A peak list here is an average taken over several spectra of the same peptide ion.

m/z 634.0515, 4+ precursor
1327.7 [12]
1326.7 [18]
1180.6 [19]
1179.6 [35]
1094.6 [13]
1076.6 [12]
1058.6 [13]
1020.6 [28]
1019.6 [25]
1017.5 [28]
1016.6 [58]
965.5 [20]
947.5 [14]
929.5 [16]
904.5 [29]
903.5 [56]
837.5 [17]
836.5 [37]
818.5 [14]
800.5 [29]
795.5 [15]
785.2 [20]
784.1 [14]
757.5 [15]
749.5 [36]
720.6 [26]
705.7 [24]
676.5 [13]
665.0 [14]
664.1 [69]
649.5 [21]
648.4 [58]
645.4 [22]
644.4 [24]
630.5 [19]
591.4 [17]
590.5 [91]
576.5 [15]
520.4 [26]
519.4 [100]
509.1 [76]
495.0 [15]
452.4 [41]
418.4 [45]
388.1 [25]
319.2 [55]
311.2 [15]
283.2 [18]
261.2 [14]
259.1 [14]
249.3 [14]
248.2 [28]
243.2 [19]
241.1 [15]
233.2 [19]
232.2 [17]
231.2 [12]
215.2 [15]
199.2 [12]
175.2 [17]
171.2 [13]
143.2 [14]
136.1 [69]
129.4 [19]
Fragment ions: y1 +R at 175.2; y2 +G at 232.2; y3 +S at 319.2; y4 +V at 418.4; y5 +T at 519.4; y6 +E at 648.4; y7 +T at 749.5; y8 +S at 836.5; y9 +E at 965.5; y10 +E at 1094.6; b7 at 903.5; b7²⁺ at 452.4; b8 +I at 1016.6; b8²⁺ at 509.1; b9 +Y at 1179.6; b9²⁺ at 590.5; b10 +F at 1326.7; b10²⁺ at 664.1; b11²⁺ +L at 720.6; b12²⁺ +E at 785.2; b17²⁺ at 1058.6; y2-NH3 at 215.2; y8-H2O at 818.5; y9-H2O at 947.5; y10-H2O at 1076.6; b2-H2O at 233.2; b6-NH3 at 757.5; imm(Y) at 136.1; y5+i at 520.4; y6+i at 649.5; y8+i at 837.5; b7+i at 904.5; b8+i at 1017.5; b9+i at 1180.6; b10+i at 1327.7
Shortlist:
1. LHHQEEEIYFLEESTETVSGR | very strong, 99%
Modifications: none
Calculated monoisotopic mass: 2532.1769 Da
Explained intensity: 70%
Bond coverage: 14 of 20
Order not shown by the fragments: L1-E7

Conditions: The sample originates from Zea mays. Method used for fragmentation: HCD. The fragment scans are low resolution (about ±0.5 m/z).